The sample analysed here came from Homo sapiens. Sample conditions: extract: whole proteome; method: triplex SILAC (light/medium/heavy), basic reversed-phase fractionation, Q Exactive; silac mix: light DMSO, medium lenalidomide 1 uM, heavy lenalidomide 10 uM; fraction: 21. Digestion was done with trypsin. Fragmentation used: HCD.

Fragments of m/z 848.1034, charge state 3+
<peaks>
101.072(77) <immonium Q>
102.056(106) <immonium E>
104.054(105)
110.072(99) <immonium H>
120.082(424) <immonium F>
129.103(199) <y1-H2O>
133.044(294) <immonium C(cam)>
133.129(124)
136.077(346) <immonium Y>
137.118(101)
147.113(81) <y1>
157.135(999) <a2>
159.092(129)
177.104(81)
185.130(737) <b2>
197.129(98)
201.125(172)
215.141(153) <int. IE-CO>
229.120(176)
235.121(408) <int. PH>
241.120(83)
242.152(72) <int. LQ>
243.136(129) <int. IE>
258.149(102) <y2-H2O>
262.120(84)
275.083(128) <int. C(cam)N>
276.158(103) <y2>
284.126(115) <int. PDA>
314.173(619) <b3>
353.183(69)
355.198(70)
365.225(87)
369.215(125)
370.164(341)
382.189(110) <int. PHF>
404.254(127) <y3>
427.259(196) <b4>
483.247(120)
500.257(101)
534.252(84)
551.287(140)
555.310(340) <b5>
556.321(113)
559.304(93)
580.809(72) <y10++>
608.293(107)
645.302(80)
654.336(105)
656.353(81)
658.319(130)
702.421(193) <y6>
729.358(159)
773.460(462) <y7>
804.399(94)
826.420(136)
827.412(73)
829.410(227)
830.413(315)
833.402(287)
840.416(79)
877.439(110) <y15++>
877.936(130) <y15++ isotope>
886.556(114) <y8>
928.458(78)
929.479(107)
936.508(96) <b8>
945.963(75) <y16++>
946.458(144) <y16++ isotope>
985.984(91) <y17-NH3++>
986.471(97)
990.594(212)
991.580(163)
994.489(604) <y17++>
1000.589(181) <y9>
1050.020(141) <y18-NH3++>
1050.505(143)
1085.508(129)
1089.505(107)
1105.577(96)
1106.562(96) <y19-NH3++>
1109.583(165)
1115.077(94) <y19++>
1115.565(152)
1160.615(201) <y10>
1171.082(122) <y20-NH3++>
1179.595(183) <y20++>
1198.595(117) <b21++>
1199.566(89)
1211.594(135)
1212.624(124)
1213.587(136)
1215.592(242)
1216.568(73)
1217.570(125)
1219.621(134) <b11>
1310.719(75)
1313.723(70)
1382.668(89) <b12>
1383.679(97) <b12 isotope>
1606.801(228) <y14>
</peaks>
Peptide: AIELQPHFPDAYC(cam)NLANALKEK (99%)
Modifications: carbamidomethylation on C13 | Calculated mass: 2541.2686 Da | Precursor mass error: +7.8 ppm | Backbone bonds with an ion: 16 of 21 | Observed mass: 2541.288 Da